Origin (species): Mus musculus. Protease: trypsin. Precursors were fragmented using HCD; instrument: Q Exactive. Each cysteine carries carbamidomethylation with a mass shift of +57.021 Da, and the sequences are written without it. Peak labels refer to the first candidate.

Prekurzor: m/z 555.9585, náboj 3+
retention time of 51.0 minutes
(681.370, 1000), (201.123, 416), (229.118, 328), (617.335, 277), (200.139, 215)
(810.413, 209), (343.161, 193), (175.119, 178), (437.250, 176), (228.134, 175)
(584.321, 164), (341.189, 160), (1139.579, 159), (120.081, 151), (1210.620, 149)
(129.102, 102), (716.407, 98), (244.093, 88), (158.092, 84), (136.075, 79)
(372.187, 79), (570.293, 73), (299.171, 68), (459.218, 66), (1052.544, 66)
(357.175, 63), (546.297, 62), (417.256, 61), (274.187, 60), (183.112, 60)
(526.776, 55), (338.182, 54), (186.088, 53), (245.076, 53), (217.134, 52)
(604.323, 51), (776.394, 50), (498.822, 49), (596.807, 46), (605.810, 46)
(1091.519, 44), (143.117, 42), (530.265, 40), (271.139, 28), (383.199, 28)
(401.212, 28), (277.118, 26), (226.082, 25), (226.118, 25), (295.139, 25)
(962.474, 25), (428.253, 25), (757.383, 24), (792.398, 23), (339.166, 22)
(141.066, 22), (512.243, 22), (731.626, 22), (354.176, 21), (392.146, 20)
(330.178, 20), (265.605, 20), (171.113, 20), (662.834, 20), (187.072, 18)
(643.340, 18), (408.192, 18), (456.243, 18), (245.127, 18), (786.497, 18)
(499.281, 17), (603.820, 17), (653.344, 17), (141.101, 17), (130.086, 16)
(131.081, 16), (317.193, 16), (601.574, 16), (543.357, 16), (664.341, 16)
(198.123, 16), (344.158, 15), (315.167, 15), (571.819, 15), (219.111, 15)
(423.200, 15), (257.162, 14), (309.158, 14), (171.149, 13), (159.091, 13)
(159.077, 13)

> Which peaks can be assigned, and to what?
* 175.119 = y1 +R
* 274.187 = y2 +V
* 437.250 = y3 +Y
* 584.321 = y4 +F
* 681.370 = y5 +P
* 341.189 = y5^2
* 810.413 = y6 +E
* 1052.544 = y7 +K(gg)
* 526.776 = y7^2
* 1139.579 = y8 +S
* 570.293 = y8^2
* 1210.620 = y9 +A
* 605.810 = y9^2
* 229.118 = b2 +VE
* 343.161 = b3 +N
* 456.243 = b4 +L
* 158.092 = y1-17
* 257.162 = y2-17
* 664.341 = y5-17
* 792.398 = y6-18
* 596.807 = y9-18^2
* 653.344 = y10-18^2
* 201.123 = a2
* 315.167 = a3
* 131.081 = int. AS-28
* 141.066 = int. AS-18
* 159.077 = int. AS
* 200.139 = int. NL-28
* 217.134 = int. PF-28
* 226.082 = int. EN-18
* 228.134 = int. NL
* 244.093 = int. EN
* 245.127 = int. PF
* 299.171 = int. NLA
* 330.178 = int. SK(gg)
* 339.166 = int. ENL-18
* 354.176 = int. K(gg)E-18
* 357.175 = int. ENL
* 372.187 = int. K(gg)E
* 401.212 = int. ASK(gg)
* 408.192 = int. PFY
* 459.218 = int. SK(gg)E
* 120.081 = F immonium
* 136.075 = Y immonium

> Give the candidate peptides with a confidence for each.
VENLASK(gg)EPFYVR
Match confidence: 99%

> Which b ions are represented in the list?
b2, b3 and b4.

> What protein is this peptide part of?
Unconventional myosin-Ig (Myo1g, Q5SUA5), residues 594 to 606.